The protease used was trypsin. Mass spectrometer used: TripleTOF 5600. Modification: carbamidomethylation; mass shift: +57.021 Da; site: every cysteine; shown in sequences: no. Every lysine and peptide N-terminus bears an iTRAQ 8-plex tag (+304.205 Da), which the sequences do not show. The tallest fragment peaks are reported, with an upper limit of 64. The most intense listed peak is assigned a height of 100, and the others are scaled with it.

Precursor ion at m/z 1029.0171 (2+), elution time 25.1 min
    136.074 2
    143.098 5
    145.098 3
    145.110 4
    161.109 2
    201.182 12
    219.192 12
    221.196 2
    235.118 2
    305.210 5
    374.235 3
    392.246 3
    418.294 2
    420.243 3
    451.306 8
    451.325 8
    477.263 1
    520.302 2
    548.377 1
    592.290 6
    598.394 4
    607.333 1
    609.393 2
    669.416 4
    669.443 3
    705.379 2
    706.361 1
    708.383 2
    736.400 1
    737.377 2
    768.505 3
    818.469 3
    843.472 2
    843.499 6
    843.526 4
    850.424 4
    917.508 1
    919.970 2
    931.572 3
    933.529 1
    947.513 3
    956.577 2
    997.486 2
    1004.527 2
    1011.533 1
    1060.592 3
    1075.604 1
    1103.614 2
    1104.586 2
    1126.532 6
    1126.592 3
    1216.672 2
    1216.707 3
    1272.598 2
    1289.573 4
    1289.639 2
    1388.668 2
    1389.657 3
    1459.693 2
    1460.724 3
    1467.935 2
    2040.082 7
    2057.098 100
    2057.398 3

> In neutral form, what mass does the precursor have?
Subtract 1.00728 from the m/z and multiply the result by 2: 2056.020 Da.

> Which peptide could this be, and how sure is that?
SQSENFEYVAFK
Probability: 99%

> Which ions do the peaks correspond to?
136.074 [imm(Y)], 392.246 [b1], 451.325 [y1], 520.302 [b2], 598.394 [y2], 607.333 [b3], 669.416 [y3], 768.505 [y4], 850.424 [b5], 931.572 [y5], 997.486 [b6], 1060.592 [y6], 1126.532 [b7], 1289.573 [b8], 1388.668 [b9], 1459.693 [b10]